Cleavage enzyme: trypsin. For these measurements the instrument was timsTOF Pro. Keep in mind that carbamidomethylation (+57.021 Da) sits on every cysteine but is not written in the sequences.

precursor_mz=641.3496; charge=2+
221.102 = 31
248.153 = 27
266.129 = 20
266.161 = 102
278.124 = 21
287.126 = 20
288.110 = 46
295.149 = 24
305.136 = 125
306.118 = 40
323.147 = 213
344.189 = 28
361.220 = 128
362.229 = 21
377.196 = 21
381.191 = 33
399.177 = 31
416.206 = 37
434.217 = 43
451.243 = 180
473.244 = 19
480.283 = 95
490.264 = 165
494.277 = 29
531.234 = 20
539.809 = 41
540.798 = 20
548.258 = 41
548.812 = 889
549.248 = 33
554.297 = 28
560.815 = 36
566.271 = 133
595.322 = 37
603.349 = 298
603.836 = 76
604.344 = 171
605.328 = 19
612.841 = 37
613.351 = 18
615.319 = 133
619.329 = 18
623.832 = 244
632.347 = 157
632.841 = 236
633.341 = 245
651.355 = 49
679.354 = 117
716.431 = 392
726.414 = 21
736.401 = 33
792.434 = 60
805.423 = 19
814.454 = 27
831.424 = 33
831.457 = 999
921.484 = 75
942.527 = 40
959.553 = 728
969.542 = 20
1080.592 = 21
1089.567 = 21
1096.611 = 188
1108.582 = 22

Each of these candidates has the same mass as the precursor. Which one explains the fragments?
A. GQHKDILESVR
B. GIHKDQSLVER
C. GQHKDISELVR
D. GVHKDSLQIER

A
b and y ions matched in the spectrum: 17 for A, 4 for B, 13 for C and 2 for D.

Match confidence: 0.99
Fragment ions:
  266.161 int(HK)
  295.149 a3
  305.136 b3-H2O
  306.118 b3-NH3
  323.147 b3
  344.189 y3-NH3
  361.220 y3
  381.191 int(HKD)
  434.217 b4-NH3
  451.243 b4
  480.283 y8²⁺
  490.264 y4
  494.277 int(HKDI)
  539.809 y9-H2O²⁺
  548.258 b5-H2O
  548.812 y9²⁺
  549.248 b5-NH3
  554.297 b10²⁺
  566.271 b5
  603.349 y5
  603.836 y10-H2O²⁺
  612.841 y10²⁺
  632.347 precursor-H2O²⁺
  632.841 precursor-NH3²⁺
  633.341 precursor-NH3²⁺ 13C
  651.355 a6
  679.354 b6
  716.431 y6
  792.434 b7
  831.457 y7
  921.484 b8
  942.527 y8-NH3
  959.553 y8
  1089.567 b10-H2O
  1096.611 y9